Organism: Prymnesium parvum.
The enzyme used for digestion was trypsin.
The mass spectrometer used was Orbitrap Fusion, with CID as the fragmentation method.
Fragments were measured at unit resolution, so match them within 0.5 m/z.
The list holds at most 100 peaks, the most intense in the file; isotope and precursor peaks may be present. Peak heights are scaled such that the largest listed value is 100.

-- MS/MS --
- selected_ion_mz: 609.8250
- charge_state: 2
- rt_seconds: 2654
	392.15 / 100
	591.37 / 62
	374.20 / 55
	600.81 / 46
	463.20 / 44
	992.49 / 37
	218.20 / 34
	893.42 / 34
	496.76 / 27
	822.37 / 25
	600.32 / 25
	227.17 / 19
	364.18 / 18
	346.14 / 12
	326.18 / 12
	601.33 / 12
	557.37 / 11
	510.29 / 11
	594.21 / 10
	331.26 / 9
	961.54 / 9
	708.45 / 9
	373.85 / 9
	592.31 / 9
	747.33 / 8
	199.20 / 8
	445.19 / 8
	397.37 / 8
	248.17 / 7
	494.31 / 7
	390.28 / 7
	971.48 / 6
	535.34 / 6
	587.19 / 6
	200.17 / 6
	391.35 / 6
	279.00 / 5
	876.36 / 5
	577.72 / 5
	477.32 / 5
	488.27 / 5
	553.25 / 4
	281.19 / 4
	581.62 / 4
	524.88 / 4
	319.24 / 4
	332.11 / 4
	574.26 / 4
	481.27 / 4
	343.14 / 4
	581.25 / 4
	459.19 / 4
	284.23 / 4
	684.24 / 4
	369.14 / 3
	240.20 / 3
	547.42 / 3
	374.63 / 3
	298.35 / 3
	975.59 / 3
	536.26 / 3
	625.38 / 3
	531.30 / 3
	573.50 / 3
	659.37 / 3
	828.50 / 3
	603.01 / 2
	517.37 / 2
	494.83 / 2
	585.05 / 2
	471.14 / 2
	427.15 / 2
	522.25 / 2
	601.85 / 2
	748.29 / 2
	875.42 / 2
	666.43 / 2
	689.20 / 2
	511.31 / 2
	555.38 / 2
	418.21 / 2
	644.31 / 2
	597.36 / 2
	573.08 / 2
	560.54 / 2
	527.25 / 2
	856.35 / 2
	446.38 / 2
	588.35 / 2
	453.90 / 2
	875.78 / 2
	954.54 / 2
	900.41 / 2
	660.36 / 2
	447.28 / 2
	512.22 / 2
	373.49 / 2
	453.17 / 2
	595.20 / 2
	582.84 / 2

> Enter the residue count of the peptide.
Length: 12 residues.

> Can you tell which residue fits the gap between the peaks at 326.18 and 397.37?
The spacing comes out at 71.19. That corresponds to alanine (A), residue mass 71.04.

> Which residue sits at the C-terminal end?
K (lysine).

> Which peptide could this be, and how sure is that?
{"ILVANNGM(+15.99)AATK": "high"}

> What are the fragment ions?
199.20 a2+, 227.17 b2+, 248.17 y2+, 298.35 a3+, 319.24 y3+, 326.18 b3+, 390.28 y4+, 397.37 b4+, 494.31 b5-NH3+, 496.76 y10++, 594.21 y6+, 595.20 y6+ isotope, 600.81 precursor-H2O++, 625.38 b6+, 708.45 y7+, 822.37 y8+, 875.42 y9-H2O+, 876.36 y9-NH3+, 893.42 y9+, 900.41 b9+, 954.54 b10-NH3+, 971.48 b10+, 992.49 y10+

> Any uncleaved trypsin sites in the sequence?
None present.